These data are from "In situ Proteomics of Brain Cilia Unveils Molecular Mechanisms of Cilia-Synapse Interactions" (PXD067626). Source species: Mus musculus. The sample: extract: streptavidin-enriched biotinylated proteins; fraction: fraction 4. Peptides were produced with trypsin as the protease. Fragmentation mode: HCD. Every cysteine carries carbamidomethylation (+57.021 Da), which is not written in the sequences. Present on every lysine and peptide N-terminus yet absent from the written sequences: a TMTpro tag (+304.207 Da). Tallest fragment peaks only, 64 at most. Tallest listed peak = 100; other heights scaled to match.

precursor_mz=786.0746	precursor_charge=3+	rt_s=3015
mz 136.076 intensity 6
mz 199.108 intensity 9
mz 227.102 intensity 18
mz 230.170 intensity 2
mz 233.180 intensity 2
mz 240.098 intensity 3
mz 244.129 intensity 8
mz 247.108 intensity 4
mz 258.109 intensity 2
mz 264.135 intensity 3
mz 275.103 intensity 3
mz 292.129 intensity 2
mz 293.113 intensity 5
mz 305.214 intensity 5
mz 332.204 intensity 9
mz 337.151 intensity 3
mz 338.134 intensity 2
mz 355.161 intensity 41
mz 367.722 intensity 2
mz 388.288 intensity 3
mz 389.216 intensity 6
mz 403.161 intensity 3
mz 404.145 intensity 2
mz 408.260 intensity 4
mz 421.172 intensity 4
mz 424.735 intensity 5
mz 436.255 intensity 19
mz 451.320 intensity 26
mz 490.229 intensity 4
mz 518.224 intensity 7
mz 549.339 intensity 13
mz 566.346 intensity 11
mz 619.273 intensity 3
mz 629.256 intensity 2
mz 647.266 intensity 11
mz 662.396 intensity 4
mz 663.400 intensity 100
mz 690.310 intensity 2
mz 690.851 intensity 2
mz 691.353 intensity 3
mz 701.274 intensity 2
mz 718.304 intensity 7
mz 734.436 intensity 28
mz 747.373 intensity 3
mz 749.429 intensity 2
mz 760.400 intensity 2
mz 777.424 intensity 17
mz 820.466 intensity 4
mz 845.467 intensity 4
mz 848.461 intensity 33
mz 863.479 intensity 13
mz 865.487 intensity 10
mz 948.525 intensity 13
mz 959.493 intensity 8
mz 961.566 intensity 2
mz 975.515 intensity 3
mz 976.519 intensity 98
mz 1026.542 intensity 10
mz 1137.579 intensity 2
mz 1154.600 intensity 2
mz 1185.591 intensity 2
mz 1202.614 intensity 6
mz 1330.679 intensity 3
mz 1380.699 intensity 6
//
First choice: MLNNAQPEQYEAPDK (high)
Calculated mass: 2355.2026 Da; Error: -0.3 ppm; Share of listed intensity explained: 89%; Backbone bonds with an ion: 12 of 14; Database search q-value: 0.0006; Protein: Transportin-1 (Tnpo1, Q8BFY9); Position in protein: 632-646; Protein's organism: Mus musculus; Termini: one end was not made by the enzyme; Order not fixed by the main ion series: P7-E8
Marked peaks:
imm(Y)	136.076
PE-CO internal	199.108
PE internal	227.102
EQ-H2O internal	240.098
EQ internal	258.109
QY-CO internal	264.135
YE-H2O internal	275.103
QY internal	292.129
YE internal	293.113
cleaved tag	305.214
y3++	332.204
QPE-H2O internal	337.151
QPE internal	355.161
y4++	367.722
EQY-H2O internal	403.161
a1	408.260
EQY internal	421.172
b1	436.255
y1	451.320
PEQY internal	518.224
b2	549.339
y2	566.346
PEQYE internal	647.266
y3	663.400
y9++	690.851
y9++ M+1	691.353
PEQYEA internal	718.304
y4	734.436
a4	749.429
b4-NH3	760.400
b4	777.424
a5	820.466
y5-H2O	845.467
b5	848.461
y5	863.479
a6	948.525
b6-NH3	959.493
b6	976.519
y6	1026.542
y7-NH3	1137.579
y7	1154.600
b8-NH3	1185.591
b8	1202.614
b9	1330.679
y9	1380.699